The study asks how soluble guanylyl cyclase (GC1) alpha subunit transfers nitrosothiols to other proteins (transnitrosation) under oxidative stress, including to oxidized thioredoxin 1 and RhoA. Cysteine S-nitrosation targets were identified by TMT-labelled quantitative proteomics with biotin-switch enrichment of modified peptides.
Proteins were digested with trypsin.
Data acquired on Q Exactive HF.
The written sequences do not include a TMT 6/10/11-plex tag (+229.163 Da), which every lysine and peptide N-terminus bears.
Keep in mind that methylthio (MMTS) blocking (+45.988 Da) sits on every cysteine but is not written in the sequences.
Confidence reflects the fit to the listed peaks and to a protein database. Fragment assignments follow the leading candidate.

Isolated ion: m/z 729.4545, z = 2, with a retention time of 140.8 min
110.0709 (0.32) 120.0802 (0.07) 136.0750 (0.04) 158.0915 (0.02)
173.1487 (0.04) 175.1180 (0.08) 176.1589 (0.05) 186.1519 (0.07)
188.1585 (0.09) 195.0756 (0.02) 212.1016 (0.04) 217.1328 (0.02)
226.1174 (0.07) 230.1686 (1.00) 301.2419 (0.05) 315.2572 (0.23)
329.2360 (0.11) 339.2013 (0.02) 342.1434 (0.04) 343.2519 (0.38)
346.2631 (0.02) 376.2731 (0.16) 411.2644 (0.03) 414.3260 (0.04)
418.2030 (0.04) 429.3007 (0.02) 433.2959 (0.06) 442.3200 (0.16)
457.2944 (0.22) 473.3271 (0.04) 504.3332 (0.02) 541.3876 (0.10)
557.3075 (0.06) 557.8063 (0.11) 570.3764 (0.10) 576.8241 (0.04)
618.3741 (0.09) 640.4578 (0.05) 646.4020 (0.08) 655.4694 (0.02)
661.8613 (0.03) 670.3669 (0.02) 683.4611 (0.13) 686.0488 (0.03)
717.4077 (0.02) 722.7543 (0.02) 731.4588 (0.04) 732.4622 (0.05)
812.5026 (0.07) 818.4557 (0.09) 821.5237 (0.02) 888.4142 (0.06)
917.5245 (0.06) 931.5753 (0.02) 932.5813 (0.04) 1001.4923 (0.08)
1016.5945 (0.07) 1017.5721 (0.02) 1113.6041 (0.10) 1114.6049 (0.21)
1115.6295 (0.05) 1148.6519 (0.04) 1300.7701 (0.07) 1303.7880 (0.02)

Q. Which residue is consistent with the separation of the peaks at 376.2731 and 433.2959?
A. The two peaks differ by 57.0228; this matches glycine (G), residue mass 57.0215.

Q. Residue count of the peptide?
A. The peptide is 11 residues long.

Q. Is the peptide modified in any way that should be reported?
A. None.

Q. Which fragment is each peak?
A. 376.2731 is y1+, 433.2959 is y2+, 646.4020 is y5+, 818.4557 is y7+, 917.5245 is y8+, 1016.5945 is y9+, 343.2519 is b1+, 442.3200 is b2+, 541.3876 is b3+, 640.4578 is b4+, 812.5026 is b6+, 315.2572 is a1+, 414.3260 is a2+, 230.1686 is cleaved tag

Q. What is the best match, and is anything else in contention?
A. LVVVGDGGVGK
Match probability: 99%
Competing matches: -

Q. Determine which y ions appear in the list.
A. y1, y2, y5, y7, y8 and y9.

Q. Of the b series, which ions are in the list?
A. b1, b2, b3, b4 and b6.